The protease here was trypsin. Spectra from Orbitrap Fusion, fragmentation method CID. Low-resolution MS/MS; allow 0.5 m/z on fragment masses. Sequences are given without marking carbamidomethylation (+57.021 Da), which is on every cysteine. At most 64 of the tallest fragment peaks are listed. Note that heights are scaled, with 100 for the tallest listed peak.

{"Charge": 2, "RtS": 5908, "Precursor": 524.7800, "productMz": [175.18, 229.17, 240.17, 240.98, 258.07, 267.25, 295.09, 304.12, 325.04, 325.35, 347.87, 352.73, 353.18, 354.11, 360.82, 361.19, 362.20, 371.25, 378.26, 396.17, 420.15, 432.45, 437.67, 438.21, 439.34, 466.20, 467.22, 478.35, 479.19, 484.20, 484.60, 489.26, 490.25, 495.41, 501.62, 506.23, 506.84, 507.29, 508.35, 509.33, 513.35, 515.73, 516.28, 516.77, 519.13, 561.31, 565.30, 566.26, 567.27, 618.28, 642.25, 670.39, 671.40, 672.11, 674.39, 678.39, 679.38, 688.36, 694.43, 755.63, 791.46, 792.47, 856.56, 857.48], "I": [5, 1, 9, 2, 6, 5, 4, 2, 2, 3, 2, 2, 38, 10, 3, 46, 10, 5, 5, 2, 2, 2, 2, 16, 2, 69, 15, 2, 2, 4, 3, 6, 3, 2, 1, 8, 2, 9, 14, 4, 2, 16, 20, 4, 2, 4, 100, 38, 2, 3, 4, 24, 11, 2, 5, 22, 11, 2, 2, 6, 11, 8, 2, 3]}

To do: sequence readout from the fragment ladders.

The uncharged mass of the precursor at m/z 524.7800 (2+) is 1047.545 Da.

y series, C-terminal residue first, counted from water plus a proton (19.018):
y1 175.18: +156.16 = R
y2 361.19: +186.01 = W
y3 508.35: +147.16 = F
y4 565.30: +56.95 = G
y5 678.39: +113.09 = L/I
y6 791.46: +113.07 = L/I
Step from the last y ion to MH+: 257.09 = maybe A + W, or C(+57.02) + P, or E + K/Q, or R + T; order not shown

b-ion series, N-terminus onward, starting at 1.007 (a proton):
b2 258.07: +257.06 = maybe A + W, or C(+57.02) + P, or E + K/Q, or R + T; order not shown
b3 371.25: +113.18 = L/I
b4 484.20: +112.95 = L/I
b6 688.36: +204.16 = maybe F + G, or G + M(+15.99); order not shown
Subtracting water and the last b ion from MH+: 342.18 = maybe R + W; order not shown

Partial sequence: {257.06}LLGFWR. Mass does not tell L from I, so L stands for either.

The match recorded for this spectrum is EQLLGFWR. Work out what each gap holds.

Gap 257.06 -> EQ (257.101)
Calculated mass 1047.550 Da; observed 1047.545 Da.

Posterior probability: 99%
What each peak is: 175.18 y1; 361.19 y2; 508.35 y3; 565.30 y4; 678.39 y5; 791.46 y6; 258.07 b2; 371.25 b3; 484.20 b4; 688.36 b6; 240.17 b2-H2O; 353.18 b3-H2O; 466.20 b4-H2O; 670.39 b6-H2O; 856.56 b7-H2O; 857.48 b7-NH3; 515.73 prec-H2O(2+); 362.20 y2+i; 509.33 y3+i; 566.26 y4+i; 679.38 y5+i